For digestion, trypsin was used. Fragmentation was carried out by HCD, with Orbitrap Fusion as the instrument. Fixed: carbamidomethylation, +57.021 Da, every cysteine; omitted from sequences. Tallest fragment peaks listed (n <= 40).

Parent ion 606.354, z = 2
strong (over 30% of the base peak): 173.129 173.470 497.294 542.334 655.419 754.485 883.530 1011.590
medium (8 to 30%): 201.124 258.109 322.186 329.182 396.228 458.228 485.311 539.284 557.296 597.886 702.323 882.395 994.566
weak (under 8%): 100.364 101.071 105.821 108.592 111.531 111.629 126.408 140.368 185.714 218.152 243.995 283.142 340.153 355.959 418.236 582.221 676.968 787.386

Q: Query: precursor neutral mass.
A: Multiplying (m/z − 1.00728) by 2 gives a neutral mass of 1210.693 Da.

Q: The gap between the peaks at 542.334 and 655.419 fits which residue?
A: Measured gap 113.085 versus residue mass 113.084: a match to leucine or isoleucine (L/I).

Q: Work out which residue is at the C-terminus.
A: Lysine, i.e. K.

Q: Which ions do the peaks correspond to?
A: Q immonium (101.071) | a2 (173.129) | b2 (201.124) | int QE (258.109) | int GGPA (283.142) | b3 (329.182) | b4 (458.228) | y5 (485.311) | y10-18(2+) (497.294) | b5-18 (539.284) | y6 (542.334) | b5 (557.296) | y7 (655.419) | y8 (754.485) | y9 (883.530) | y10-17 (994.566) | y10 (1011.590)

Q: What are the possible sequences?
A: SLQEVLGGPALK
Conf.: high

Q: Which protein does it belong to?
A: Tyrosine--tRNA ligase (yrs1, B6JV41), residues 15 to 26.

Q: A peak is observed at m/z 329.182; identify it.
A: m/z: 329.182 | Ion: b3 | Description: the first 3 residues (SLQ), charge 1+

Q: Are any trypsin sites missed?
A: Zero.